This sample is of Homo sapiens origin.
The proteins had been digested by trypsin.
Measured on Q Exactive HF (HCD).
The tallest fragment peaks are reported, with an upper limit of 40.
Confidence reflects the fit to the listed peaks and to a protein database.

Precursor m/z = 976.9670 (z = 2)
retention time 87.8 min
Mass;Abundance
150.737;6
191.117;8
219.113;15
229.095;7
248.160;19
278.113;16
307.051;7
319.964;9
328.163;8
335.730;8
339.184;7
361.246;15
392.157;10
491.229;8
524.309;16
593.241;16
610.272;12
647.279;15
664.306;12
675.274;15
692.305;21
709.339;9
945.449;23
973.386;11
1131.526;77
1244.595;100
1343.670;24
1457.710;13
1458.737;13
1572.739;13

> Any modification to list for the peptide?
None.

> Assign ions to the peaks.
y2 +TK 248.16, y3 +I 361.25, y4 +Y 524.31, y7 +YEE 945.45, y9 +GE 1131.53, y10 +L 1244.60, y11 +V 1343.67, y12 +N 1457.71, b2 +AF 219.11, b5 +YNN 610.27, b6 +V 709.34, b5-NH3 593.24, b6-NH3 692.31, a2 191.12, internal NN 229.10, internal YN 278.11, internal NNV 328.16, internal YNN 392.16

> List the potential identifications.
1. AFYNNVLGEYEEYITK - 99%

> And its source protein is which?
Ornithine aminotransferase, mitochondrial (OAT, P04181), residues 114 to 129.

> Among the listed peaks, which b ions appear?
b2, b5 and b6.

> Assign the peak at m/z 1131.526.
Peak m/z 1131.526 -> y9: the last 9 residues (GEYEEYITK), charge 1+.